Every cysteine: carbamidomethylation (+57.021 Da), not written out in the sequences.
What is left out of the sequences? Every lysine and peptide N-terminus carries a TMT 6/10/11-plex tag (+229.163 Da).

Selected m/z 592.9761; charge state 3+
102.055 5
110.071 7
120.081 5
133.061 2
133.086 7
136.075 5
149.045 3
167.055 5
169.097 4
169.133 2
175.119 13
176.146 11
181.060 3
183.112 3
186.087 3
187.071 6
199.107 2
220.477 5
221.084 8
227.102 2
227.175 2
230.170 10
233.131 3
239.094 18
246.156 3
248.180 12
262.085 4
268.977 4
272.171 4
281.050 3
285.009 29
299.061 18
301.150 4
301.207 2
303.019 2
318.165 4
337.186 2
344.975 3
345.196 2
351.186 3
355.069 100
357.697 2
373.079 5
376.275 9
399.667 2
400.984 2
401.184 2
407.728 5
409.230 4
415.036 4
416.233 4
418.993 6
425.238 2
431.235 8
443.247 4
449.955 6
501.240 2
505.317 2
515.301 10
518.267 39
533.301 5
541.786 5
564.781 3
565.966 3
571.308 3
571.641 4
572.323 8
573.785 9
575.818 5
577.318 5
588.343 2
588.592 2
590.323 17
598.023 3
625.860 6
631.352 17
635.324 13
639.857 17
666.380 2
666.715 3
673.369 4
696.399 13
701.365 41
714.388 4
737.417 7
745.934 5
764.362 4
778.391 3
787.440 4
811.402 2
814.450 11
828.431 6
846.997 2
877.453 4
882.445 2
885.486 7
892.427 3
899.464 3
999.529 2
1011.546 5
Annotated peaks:
102.055 imm E
175.119 y1
230.170 tag ion
246.156 y2
345.196 b1
416.233 b2
431.235 y4
501.240 y5-NH3
515.301 b3
518.267 y5
571.641 parent-CH4SO(3+)
572.323 b4
631.352 y6
673.369 a5
701.365 b5
714.388 y7-CH4SO
778.391 y7
814.450 b6
828.431 y8-CH4SO
885.486 b7
892.427 y8
899.464 y9-CH4SO
999.529 b8
What it could be:
#1 DAVGEIANM(ox)ISGQAR (confidence 99%)
PTMs: oxidation on M9
Calculated mass: 1775.9039 Da
Precursor mass error: +1.5 ppm
Intensity explained: 29%
Cleavages seen: 13 of 14
Protein: Chemotaxis protein CheX (DQK91_15550, A0A6P1ZDF9)
Precursor neutral mass: 1775.906 Da
Residues the ladder does not order: G12-Q13

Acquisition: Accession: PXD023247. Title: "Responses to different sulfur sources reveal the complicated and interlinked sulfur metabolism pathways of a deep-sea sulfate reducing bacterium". Organism of origin: Oceanidesulfovibrio marinus. Experimental condition: run type: fraction series; strain: CS1; material: cells. Digestion: trypsin. Instrument: Q Exactive Plus (fragmentation by HCD).